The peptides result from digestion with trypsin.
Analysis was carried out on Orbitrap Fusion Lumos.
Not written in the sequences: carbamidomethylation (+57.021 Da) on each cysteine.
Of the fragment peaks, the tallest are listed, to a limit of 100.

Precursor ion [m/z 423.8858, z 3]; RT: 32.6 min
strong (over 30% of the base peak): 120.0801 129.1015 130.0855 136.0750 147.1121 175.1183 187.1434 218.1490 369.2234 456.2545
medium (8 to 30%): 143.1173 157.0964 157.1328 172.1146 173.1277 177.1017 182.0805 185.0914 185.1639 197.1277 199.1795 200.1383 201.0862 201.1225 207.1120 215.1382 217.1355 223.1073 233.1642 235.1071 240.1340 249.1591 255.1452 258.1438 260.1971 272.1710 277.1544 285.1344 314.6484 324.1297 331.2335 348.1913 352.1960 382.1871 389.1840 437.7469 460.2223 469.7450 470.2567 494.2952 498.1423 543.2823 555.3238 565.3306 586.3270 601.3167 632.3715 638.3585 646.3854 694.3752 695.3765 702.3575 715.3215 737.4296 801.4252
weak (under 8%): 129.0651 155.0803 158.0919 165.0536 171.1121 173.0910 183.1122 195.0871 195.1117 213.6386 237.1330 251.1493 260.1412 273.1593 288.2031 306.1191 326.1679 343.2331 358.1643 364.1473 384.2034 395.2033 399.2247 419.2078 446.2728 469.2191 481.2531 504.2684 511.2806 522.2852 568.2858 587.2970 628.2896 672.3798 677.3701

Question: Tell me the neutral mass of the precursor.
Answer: 1268.636 Da, obtained as 3 × (m/z − 1.00728).

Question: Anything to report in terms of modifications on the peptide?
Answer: Yes, the peptide bears oxidation on M6.

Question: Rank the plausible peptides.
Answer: SPFHVM[Oxidation]VSPPR (0.99)

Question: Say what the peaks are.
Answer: 175.1183: y_1 | 272.1710: y_2 | 369.2234: y_3 | 456.2545: y_4 | 555.3238: y_5 | 702.3575: y_6 | 801.4252: y_7 | 469.7450: y_8^2 | 543.2823: y_9^2 | 185.0914: b_2 | 469.2191: b_4 | 568.2858: b_5 | 715.3215: b_6 | 358.1643: b_6^2 | 158.0919: y_1-NH3 | 255.1452: y_2-NH3 | 352.1960: y_3-NH3 | 638.3585: y_6-CH4SO | 737.4296: y_7-CH4SO | 437.7469: y_8-CH4SO^2 | 511.2806: y_9-CH4SO^2 | 157.0964: a_2 | 382.1871: int(PFH) | 384.2034: int(FHV) | 481.2531: int(PFHV) | 628.2896: int(PFHVM[Oxidation]) | 120.0801: imm F

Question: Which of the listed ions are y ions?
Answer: y1, y2, y3, y4, y5, y6, y7, y8 and y9.